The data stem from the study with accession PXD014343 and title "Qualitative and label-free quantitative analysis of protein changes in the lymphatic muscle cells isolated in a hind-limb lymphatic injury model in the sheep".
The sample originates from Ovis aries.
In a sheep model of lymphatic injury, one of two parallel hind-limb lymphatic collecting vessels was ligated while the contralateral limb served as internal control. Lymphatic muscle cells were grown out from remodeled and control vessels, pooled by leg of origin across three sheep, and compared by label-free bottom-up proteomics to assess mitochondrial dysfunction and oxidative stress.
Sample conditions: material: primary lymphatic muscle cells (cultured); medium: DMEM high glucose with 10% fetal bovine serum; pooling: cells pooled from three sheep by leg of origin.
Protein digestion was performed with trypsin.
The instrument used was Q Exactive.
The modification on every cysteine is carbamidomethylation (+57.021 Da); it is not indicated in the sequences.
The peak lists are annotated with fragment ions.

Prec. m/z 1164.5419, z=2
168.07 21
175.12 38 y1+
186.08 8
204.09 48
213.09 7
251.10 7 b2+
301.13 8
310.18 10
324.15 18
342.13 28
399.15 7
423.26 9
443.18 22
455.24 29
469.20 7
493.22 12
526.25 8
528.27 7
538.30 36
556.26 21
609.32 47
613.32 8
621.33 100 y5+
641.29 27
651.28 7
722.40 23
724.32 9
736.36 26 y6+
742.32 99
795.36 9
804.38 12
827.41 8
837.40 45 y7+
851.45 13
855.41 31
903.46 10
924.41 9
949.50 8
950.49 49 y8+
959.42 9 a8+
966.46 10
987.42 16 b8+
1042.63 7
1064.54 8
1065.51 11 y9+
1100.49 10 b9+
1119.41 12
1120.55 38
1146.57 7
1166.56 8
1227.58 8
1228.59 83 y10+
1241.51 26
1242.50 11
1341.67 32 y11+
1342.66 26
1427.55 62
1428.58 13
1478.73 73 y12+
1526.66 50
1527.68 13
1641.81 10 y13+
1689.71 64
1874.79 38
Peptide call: YSYTATYHIYDLTN[Deamidated]GEFIR
Chance of being right: 0.99
PTMs: deamidation on N14
Formula: C108H150N24O34
Theoretical neutral mass: 2327.0746 Da
Backbone bonds with an ion: 11 of 18
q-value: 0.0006
Order taken from the database: Y1-S2, Y3-T6, G15-I18